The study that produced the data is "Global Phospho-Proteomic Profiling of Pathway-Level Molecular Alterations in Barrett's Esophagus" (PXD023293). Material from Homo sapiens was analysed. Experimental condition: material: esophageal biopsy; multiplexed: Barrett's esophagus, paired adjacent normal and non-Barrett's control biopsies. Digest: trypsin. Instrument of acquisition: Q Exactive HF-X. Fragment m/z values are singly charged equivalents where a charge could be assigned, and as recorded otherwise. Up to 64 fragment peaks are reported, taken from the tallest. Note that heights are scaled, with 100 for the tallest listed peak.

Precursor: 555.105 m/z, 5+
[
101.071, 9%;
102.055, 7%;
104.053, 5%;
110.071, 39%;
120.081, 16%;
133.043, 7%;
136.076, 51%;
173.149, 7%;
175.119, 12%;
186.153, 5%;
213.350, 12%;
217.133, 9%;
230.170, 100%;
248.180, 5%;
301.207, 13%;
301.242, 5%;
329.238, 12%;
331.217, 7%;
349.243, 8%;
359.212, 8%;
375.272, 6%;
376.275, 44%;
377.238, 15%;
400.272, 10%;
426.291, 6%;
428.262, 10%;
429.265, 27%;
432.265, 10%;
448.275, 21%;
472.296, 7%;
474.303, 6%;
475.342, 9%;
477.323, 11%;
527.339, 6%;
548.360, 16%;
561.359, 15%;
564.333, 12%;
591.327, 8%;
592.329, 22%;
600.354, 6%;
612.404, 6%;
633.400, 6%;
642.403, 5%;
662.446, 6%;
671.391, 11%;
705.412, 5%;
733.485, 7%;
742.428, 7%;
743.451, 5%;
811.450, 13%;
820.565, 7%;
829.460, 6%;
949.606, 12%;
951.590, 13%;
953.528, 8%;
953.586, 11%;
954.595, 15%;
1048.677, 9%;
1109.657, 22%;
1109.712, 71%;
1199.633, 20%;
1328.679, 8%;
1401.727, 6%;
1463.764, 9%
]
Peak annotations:
- 102.055: E immonium
- 104.053: M immonium
- 110.071: H immonium
- 136.076: Y immonium
- 230.170: cleaved tag
- 301.207: b1
- 376.275: y1
- 400.272: b2
- 820.565: y3
- 949.606: y4
- 1048.677: y5
- 1199.633: b8
- 1328.679: b9
Leading candidate: [TMT6plex]-AVIHYRDDETMYVESK[TMT6plex]K[TMT6plex]
ID confidence: 0.99
Modified residues: a TMT 6/10/11-plex tag on the N-terminus, a TMT 6/10/11-plex tag on K16 and a TMT 6/10/11-plex tag on K17
Chemical formula: C115[13C]12H202N27[15N]3O36S
Calculated mass: 2770.4932 Da
Share of listed intensity explained: 36%
Bond coverage: 8 of 16
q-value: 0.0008
Species: Homo sapiens
Stretches of unproven order: I3-D8, T10-Y12, S15-K16